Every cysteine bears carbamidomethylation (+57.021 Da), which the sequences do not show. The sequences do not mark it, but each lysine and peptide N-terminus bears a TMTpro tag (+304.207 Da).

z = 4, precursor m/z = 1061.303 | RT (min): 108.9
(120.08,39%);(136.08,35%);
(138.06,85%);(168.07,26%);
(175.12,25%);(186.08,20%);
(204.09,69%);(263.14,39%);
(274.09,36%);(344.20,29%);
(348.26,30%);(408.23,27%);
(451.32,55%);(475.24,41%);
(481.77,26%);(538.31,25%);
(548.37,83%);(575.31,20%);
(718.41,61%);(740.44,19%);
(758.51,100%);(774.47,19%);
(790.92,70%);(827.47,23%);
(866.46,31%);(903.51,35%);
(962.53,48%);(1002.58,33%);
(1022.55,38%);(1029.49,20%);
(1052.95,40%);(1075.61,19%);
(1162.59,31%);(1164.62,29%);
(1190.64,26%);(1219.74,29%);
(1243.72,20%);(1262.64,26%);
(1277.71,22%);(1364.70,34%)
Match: IGLADEVLQPSDEATALEQAQEWLEQFVSGPAQVIR
Match probability: 60%
Lower-ranked matches: none found
Ions assigned:
y1	175.12
y7	740.44
y8	827.47
b5	774.47
b6	903.51
b7	1002.58
b9	1243.72
Imm-F	120.08

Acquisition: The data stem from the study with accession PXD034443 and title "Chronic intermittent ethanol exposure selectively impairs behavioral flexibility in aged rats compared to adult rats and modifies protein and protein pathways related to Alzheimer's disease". This one is from Rattus norvegicus. Sample details: material: hippocampus; time: young adult (8 weeks old at start); tmt mix: ethanol gavage and water gavage rats; fraction: 4. The digest was prepared with trypsin. Run on Q Exactive HF.